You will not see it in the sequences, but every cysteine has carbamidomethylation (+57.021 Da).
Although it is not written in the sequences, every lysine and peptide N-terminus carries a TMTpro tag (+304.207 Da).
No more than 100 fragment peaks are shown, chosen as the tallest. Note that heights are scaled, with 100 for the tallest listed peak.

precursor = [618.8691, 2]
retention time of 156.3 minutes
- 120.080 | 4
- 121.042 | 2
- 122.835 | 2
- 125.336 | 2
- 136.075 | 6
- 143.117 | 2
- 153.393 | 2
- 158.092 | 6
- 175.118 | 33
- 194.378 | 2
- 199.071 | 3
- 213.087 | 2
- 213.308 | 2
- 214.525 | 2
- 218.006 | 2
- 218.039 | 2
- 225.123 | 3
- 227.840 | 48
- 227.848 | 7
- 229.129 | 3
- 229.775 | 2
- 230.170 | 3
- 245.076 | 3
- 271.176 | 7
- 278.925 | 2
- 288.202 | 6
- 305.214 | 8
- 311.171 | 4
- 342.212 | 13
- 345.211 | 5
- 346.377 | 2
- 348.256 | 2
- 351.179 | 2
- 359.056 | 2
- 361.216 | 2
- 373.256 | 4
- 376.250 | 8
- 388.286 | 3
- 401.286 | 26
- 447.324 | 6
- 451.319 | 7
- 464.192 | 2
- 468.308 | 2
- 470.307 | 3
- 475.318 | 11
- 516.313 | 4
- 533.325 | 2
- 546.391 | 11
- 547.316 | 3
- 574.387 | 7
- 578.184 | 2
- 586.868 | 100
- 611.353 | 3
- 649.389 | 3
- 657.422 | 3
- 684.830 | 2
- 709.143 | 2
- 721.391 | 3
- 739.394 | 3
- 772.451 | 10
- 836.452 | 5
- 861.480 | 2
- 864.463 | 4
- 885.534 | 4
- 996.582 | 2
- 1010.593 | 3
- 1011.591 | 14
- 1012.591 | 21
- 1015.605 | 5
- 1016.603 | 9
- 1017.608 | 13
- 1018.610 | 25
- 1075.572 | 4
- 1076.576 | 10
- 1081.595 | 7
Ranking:
1) AVVM(+15.99)DLLR - 99%
Modified residues: oxidation on M4; Formula: C48[13C]7H98N12[15N]2O15S; Calculated mass: 1235.7232 Da; Bond coverage: 7 of 7; Protein match: Acetyl-CoA carboxylase 1 (ACACA, Q13085); Location: 985-992; Stretches of unproven order: none
Fragment annotation: 175.118 y1 | 288.202 y2 | 401.286 y3 | 516.313 y4 | 861.480 y7 | 376.250 b1 | 475.318 b2 | 574.387 b3 | 836.452 b5 | 158.092 y1-NH3 | 271.176 y2-NH3 | 657.422 b4-CH4SO | 772.451 b5-CH4SO | 885.534 b6-CH4SO | 348.256 a1 | 447.324 a2 | 546.391 a3 | 586.868 precursor-CH4SO 2+ | 305.214 intact tag

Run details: Organism(s): Homo sapiens. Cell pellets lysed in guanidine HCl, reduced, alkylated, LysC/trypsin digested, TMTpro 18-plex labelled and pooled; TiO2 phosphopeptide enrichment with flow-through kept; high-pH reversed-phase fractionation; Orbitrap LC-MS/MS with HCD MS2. Recorded for this sample: method: TMTpro 18-plex, Orbitrap HCD MS2. Enzyme used for proteolysis: trypsin. MS2 fragmentation method: HCD.